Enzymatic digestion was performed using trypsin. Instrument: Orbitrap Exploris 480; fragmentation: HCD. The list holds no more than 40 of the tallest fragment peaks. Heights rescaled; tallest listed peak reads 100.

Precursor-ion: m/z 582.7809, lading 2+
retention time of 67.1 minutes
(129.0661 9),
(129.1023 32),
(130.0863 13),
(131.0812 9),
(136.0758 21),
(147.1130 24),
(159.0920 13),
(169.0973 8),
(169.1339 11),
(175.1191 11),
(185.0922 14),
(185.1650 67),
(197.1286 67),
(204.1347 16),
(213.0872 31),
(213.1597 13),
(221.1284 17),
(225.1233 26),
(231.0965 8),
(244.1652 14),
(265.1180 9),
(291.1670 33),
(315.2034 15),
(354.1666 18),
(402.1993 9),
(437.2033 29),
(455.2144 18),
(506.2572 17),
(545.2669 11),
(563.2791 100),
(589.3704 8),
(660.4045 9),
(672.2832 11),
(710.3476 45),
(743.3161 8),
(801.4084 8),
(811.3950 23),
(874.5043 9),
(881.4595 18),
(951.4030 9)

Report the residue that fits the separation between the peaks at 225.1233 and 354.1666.
The distance between the peaks is 129.0433, which fits the residue mass of glutamate (E), 129.0426.

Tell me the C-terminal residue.
Lysine [K].

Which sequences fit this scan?
[-17.0265]-QIETFGSQSGK 99%

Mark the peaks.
[(129.1023, "y1-18"), (130.0863, "y1-17"), (147.1130, "y1"), (197.1286, "a2"), (204.1347, "y2"), (213.0872, "int. ET-18"), (225.1233, "b2"), (231.0965, "int. ET"), (291.1670, "y3"), (354.1666, "b3"), (402.1993, "y4-17"), (437.2033, "b4-18"), (455.2144, "b4"), (506.2572, "y5"), (545.2669, "y6-18"), (563.2791, "y6"), (710.3476, "y7"), (811.3950, "y8")]

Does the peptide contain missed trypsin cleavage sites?
No site was missed.

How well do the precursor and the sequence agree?
The deviation from the calculated m/z of 582.7802 is +1.2 ppm.

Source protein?
Peptidyl-prolyl cis-trans isomerase (692737, Q56C53), residues 141 to 151; the same sequence is also encoded elsewhere (other genes: 1).